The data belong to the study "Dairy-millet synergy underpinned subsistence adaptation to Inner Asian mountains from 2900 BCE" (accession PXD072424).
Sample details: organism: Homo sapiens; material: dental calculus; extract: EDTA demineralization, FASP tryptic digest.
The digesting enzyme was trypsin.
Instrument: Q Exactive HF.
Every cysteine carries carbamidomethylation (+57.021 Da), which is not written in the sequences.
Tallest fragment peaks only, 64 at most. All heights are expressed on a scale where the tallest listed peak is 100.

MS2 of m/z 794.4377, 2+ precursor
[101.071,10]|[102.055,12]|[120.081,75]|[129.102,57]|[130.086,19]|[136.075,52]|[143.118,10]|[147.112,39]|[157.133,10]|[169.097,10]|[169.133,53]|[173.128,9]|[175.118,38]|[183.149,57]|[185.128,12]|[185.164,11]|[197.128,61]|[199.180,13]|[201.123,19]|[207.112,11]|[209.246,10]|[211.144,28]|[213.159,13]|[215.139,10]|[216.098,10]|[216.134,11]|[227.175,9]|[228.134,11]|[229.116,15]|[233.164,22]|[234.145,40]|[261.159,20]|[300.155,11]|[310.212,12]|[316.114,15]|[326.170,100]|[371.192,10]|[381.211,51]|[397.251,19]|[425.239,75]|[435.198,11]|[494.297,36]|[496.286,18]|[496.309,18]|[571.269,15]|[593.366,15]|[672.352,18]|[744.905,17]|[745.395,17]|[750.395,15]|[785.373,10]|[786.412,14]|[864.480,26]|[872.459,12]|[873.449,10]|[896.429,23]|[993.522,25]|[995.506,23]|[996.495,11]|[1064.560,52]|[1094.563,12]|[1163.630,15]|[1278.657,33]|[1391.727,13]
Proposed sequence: VPLDVAEGDVVIFSK
Conf.: 0.99
Mods: none | Calculated mass: 1586.8556 Da | Backbone bonds with an ion: 13 of 14 | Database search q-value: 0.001 | Stretches of unproven order: G8-D9
Interpreted peaks:
internal PLD: 326.170
b4: 425.239
imm F: 120.081
b2: 197.128
y1-H2O: 129.102
internal PL-CO: 183.149
a2: 169.133
y10: 1064.560
y3: 381.211
y2: 234.145
y1: 147.112
y4: 494.297
y12: 1278.657
internal PL: 211.144
y8: 864.480
y9: 993.522
b9: 896.429
b10: 995.506
internal IF-CO: 233.164
internal IF: 261.159
y1-NH3: 130.086
internal LD-CO: 201.123
y14 2+: 744.905
y5: 593.366
internal LD: 229.116
y11: 1163.630
internal VI: 213.159
y13: 1391.727
b3: 310.212
b11: 1094.563
imm E: 102.055
y2-H2O: 216.134
internal VI-CO: 185.164
internal VAE: 300.155
internal GDVV: 371.192